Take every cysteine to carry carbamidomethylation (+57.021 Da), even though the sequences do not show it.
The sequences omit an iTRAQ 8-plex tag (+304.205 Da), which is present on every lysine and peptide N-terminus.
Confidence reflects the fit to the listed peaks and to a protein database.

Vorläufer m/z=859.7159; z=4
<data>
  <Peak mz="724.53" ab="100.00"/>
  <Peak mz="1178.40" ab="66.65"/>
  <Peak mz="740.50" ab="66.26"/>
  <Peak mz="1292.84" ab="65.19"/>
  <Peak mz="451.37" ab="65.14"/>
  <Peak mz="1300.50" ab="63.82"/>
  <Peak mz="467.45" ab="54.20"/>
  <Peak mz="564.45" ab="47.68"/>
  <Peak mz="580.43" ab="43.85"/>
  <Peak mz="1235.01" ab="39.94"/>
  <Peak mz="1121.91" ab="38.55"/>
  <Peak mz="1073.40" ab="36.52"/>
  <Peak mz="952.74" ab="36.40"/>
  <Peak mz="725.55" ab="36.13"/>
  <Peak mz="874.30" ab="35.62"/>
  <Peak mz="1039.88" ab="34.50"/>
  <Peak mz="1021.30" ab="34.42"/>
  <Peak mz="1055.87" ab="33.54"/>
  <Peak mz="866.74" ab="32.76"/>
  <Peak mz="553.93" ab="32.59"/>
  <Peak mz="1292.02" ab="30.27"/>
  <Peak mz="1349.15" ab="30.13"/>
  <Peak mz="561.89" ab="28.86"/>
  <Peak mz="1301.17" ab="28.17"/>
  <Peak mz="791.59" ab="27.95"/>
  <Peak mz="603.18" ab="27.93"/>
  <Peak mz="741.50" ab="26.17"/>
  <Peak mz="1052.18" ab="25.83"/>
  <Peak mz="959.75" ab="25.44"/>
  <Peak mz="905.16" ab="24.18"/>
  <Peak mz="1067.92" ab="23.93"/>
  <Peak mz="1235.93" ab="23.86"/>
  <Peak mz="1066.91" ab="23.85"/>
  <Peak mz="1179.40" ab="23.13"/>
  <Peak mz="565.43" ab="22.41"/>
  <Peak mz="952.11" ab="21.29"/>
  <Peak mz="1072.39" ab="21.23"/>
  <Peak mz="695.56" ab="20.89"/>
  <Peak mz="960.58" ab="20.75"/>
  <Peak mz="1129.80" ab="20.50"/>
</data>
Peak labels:
ion	m/z
y1 +K	451.37
y2 +L	564.45
y3 +C	724.53
y5 +DI	952.74
b6	959.75
b10++	695.56
b17++	1072.39
b18++ +D	1129.80
b21++ +LLD	1300.50
y2 iso1	565.43
y3 iso1	725.55
Candidate sequences:
  LNSDPQFVLAQNVGTTH(ox)DLLDICLK: 15%
  LNSDP(ox)QFVLAQNVGTTHDLLDICLK: 10%
  something else: 75%
Same sequence; the site is what is uncertain.

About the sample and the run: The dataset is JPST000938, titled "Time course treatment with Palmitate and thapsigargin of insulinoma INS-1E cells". The sample analysed here came from Rattus rattus. The sample: material: INS-1E insulinoma cells; strain: INS-1E. Protein cleavage by trypsin. Peptides were fragmented with CID and the spectra were recorded on LTQ Orbitrap Velos. The fragment scans are low resolution (about ±0.5 m/z).